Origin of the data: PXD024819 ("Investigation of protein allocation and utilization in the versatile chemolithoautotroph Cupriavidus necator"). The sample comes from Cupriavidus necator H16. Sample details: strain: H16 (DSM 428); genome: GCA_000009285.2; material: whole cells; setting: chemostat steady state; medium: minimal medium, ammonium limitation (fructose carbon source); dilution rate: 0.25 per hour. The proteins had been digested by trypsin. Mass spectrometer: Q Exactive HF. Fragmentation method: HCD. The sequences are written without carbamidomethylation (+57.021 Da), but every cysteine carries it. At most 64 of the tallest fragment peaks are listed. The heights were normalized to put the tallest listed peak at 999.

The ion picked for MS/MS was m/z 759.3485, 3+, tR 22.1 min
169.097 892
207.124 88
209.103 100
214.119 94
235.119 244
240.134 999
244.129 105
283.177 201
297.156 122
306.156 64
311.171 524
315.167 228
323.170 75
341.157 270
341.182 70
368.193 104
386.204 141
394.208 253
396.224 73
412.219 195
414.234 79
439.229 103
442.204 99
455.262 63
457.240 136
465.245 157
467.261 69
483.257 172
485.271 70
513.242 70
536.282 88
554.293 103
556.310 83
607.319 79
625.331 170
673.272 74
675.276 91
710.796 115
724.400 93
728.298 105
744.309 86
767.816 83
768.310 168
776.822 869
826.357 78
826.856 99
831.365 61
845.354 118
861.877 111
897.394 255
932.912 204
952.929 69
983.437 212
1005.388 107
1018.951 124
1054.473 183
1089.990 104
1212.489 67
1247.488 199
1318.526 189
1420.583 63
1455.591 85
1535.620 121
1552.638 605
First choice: PAAATAAAVPHAGNACTACATHAN
Confidence: very strong, 99%
Modified residues: only the fixed ones
Elemental formula: C92H146N32O32S2
Calculated monoisotopic mass: 2275.0222 Da
Precursor mass error: +0.6 ppm
Matched intensity: 86%
Backbone bonds with an ion: 19 of 23
Protein's organism: Cupriavidus necator
Stretches of unproven order: G13-A15, H22-N24
Annotation:
* 240.134 = b3
* 169.097 = b2
* 776.822 = y15²⁺
* 1552.638 = y15
* 311.171 = b4
* 341.157 = y3
* 897.394 = y18²⁺
* 394.208 = b5-H2O
* 235.119 = int PH
* 315.167 = int AAAT
* 983.437 = y20²⁺
* 932.912 = y19²⁺
* 283.177 = a4
* 1247.488 = y12
* 412.219 = b5
* 1318.526 = y13
* 1054.473 = y22²⁺
* 483.257 = b6
* 625.331 = b8
* 768.310 = y15-NH3²⁺
* 465.245 = b6-H2O
* 1018.951 = y21²⁺
* 1535.620 = y15-NH3
* 845.354 = y8
* 861.877 = y17²⁺
* 1005.388 = y9
* 728.298 = y14²⁺
* 244.129 = int AAT
* 1089.990 = y23²⁺
* 554.293 = b7
* 209.103 = int HA
* 442.204 = y4
* 826.856 = y16²⁺+i
* 214.119 = int AAA
* 724.400 = b9
* 207.124 = int PH-CO
* 536.282 = b7-H2O
* 744.309 = y7
* 1455.591 = y14
* 767.816 = y15-H2O²⁺
* 607.319 = b8-H2O
* 826.357 = y16²⁺
* 673.272 = y6
* 513.242 = y5
* 306.156 = int PHA
* 455.262 = a6